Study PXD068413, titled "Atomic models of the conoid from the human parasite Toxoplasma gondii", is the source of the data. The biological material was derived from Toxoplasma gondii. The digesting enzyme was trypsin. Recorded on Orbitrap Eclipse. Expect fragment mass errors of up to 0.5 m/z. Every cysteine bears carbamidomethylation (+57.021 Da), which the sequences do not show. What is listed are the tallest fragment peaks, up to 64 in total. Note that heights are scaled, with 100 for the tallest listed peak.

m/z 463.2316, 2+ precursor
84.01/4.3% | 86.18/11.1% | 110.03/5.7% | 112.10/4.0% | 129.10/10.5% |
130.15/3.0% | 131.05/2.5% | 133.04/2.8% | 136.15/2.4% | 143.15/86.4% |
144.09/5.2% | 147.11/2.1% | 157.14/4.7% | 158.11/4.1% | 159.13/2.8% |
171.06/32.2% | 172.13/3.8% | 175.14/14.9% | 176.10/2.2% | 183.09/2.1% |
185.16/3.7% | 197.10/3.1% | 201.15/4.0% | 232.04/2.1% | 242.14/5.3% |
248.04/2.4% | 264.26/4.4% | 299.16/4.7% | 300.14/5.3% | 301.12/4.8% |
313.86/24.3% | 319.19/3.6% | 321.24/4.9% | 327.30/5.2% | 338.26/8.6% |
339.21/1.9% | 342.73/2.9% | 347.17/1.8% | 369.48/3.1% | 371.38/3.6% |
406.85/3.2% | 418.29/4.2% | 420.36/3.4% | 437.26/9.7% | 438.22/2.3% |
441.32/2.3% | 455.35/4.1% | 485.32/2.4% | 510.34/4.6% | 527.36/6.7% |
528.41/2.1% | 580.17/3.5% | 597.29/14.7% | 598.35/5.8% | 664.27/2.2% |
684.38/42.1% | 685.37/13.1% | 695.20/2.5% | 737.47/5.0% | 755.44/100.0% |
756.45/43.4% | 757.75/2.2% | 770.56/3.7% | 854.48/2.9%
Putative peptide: AVASCVYR - 0.99
Modified residues: only the fixed ones; Bond coverage: 7 of 7; Source protein: Leucine rich repeat-containing protein (TGME49_283860, S8GQV9); Order not shown by the fragments: none
What each peak is:
- y1, 175.14
- y2, 338.26
- y3, 437.26
- y4, 597.29
- y4++, 299.16
- y5, 684.38
- y6, 755.44
- y7, 854.48
- b2, 171.06
- b3, 242.14
- y1-H2O, 157.14
- y2-NH3, 321.24
- a2, 143.15
- Imm-Y, 136.15
- y3 13C, 438.22
- y4 13C, 598.35
- y5 13C, 685.37
- y6 13C, 756.45